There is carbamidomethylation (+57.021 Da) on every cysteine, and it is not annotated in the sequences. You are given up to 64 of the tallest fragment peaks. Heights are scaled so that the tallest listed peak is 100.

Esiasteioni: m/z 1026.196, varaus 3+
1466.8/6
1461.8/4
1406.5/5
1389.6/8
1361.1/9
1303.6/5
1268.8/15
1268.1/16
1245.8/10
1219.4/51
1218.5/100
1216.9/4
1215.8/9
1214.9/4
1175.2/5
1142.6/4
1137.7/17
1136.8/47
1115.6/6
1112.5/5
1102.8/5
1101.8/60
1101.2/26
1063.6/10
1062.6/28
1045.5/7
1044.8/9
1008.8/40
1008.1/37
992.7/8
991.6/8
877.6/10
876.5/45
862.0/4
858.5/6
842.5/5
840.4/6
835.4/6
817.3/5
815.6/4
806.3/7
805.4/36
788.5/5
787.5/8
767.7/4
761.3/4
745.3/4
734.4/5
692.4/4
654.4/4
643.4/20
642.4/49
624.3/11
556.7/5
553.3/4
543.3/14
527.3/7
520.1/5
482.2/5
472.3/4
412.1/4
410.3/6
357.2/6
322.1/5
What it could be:
1. DLGADAVYAWPTAEIAVMGAAGAANVIFRR: 60%
Precursor neutral mass: 3075.566 Da
Fragment annotation: 357.2 is b4, 472.3 is b5, 543.3 is b6, 624.3 is b7-H2O, 642.4 is b7, 643.4 is b7 13C, 805.4 is b8, 806.3 is b8 13C, 876.5 is b9, 877.6 is b9 13C, 1008.1 is y20²⁺, 1062.6 is b10, 1063.6 is b10 13C, 1101.2 is y21²⁺, 1101.8 is b23²⁺, 1136.8 is y22²⁺, 1218.5 is y23²⁺, 1268.1 is y24²⁺, 1361.1 is y26²⁺

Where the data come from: Species of origin: Cutibacterium granulosum DSM 20700. enzyme=trypsin. Fragmentation was carried out by CID, with Orbitrap Fusion Lumos as the instrument. The fragment scans are low resolution (about ±0.5 m/z).